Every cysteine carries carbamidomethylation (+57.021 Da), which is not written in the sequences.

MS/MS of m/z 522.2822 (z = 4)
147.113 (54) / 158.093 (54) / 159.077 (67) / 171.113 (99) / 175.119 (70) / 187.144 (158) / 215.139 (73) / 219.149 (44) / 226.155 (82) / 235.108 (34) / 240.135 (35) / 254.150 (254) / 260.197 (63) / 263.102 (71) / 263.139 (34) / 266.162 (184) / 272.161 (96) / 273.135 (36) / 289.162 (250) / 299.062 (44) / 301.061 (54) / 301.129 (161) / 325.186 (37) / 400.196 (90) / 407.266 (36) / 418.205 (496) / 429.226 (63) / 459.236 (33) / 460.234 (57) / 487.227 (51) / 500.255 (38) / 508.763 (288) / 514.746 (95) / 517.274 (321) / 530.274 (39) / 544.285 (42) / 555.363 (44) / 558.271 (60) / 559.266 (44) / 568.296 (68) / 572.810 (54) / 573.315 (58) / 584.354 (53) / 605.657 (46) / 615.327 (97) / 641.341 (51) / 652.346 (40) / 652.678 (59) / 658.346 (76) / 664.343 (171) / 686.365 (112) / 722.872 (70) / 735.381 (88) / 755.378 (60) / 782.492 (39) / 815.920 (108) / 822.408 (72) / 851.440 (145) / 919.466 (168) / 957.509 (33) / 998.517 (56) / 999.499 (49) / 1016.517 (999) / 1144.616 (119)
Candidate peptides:
#1 IGTLASVYHKPPSAFVEGGR 0.99
Molecular formula: C95H148N26O27
Theoretical neutral mass: 2085.1007 Da
Mass error: -0.5 ppm
Share of listed intensity explained: 79%
From protein: AP-1 complex subunit beta-1 (AP1B1, Q10567)
Residues: 567-586
Neutral mass: 2085.100 Da
Identified fragments:
147.113 (54) "?" / 158.093 (54) "y1-NH3" / 159.077 (67) "GT internal" / 171.113 (99) "b2" / 175.119 (70) "y1" / 187.144 (158) "TL-CO internal" / 215.139 (73) "TL internal" / 219.149 (44) "?" / 226.155 (82) "KP internal" / 235.108 (34) "?" / 240.135 (35) "?" / 254.150 (254) "b3-H2O" / 260.197 (63) "?" / 263.102 (71) "?" / 263.139 (34) "VY internal" / 266.162 (184) "HK internal" / 272.161 (96) "b3" / 273.135 (36) "YH-CO internal" / 289.162 (250) "y3" / 299.062 (44) "?" / 301.061 (54) "?" / 301.129 (161) "YH internal" / 325.186 (37) "?" / 400.196 (90) "y4-H2O" / 407.266 (36) "?" / 418.205 (496) "y4" / 429.226 (63) "YHK internal" / 459.236 (33) "?" / 460.234 (57) "y9 2+" / 487.227 (51) "SVYH internal" / 500.255 (38) "PPSAF internal" / 508.763 (288) "y10 2+" / 514.746 (95) "?" / 517.274 (321) "y5" / 530.274 (39) "?" / 544.285 (42) "y15 3+" / 555.363 (44) "?" / 558.271 (60) "?" / 559.266 (44) "?" / 568.296 (68) "?" / 572.810 (54) "y11 2+" / 573.315 (58) "y11 2+ M+1" / 584.354 (53) "?" / 605.657 (46) "y17 3+" / 615.327 (97) "?" / 641.341 (51) "y12 2+" / 652.346 (40) "?" / 652.678 (59) "?" / 658.346 (76) "y19 3+" / 664.343 (171) "y6" / 686.365 (112) "?" / 722.872 (70) "y13 2+" / 735.381 (88) "y7" / 755.378 (60) "?" / 782.492 (39) "?" / 815.920 (108) "y15 2+" / 822.408 (72) "y8" / 851.440 (145) "y16 2+" / 919.466 (168) "y9" / 957.509 (33) "?" / 998.517 (56) "?" / 999.499 (49) "y10-NH3" / 1016.517 (999) "y10" / 1144.616 (119) "y11"

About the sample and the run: The sample was sourced from Homo sapiens. Sample conditions: material: cells; genotype: EGFR T1041A; treatment: EGF; extract: EGFR immunoprecipitate; method: AP-MS, Q Exactive. Peptide fragmentation: HCD.